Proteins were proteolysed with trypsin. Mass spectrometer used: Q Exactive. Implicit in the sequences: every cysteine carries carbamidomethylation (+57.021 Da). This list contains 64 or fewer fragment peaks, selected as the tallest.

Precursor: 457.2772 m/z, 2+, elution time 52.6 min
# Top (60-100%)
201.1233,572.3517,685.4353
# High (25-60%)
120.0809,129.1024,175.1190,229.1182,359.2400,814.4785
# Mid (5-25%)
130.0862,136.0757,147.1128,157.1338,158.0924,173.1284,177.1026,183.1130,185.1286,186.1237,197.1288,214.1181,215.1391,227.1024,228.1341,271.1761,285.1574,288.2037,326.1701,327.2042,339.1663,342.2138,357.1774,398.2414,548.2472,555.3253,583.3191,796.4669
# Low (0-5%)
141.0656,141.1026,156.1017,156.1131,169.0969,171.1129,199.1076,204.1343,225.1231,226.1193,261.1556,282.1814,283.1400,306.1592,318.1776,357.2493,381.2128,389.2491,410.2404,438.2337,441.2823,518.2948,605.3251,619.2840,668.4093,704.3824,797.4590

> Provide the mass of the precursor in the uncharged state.
Neutral mass = 2 × (m/z − 1.00728) = 912.540 Da.

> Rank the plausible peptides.
VEINVAIR
Conf.: high
Other contenders: -

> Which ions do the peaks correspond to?
175.1190 → y1
288.2037 → y2
359.2400 → y3
572.3517 → y5
685.4353 → y6
814.4785 → y7
229.1182 → b2
158.0924 → y1-NH3
271.1761 → y2-NH3
342.2138 → y3-NH3
441.2823 → y4-NH3
555.3253 → y5-NH3
668.4093 → y6-NH3
796.4669 → y7-H2O
797.4590 → y7-NH3
438.2337 → b4-H2O
201.1233 → a2
157.1338 → AI-CO internal
171.1129 → VA internal
185.1286 → AI internal
186.1237 → NV-CO internal
214.1181 → NV internal
228.1341 → IN internal
285.1574 → NVA internal
327.2042 → INV internal
339.1663 → EIN-H2O internal
357.1774 → EIN internal
398.2414 → INVA internal

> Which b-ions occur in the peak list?
b2.

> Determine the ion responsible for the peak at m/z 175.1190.
The m/z 175.1190 peak is y1, meaning the last residue (R), charge 1+.